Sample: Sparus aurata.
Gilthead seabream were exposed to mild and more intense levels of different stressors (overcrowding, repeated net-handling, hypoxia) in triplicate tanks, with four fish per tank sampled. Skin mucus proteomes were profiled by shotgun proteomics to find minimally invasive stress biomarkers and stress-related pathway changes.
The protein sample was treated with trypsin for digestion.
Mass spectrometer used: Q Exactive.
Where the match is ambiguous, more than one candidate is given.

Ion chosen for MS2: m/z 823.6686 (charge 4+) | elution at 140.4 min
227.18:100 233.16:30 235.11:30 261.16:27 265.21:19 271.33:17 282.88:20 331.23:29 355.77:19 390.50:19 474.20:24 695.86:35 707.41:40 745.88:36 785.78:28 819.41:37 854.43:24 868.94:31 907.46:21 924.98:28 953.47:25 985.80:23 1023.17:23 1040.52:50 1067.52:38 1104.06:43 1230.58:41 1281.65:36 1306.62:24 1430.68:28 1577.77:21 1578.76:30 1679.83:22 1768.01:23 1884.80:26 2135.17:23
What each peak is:
331.23 y3
707.41 y6
953.47 y8
1067.52 y9
1230.58 y10
227.18 b2
1430.68 b25(2+)
1104.06 b20-H2O(2+)
819.41 prec-NH3(4+)
Possible identities:
* ILLNNDNLLREGAAHAFAQYNMDQFTLAK (90%)
Molecular formula: C146H227N41O44S; Monoisotopic mass: 3290.6506 Da; Error: -1.6 ppm; Matched intensity: 35%; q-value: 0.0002; Organism: Sparus aurata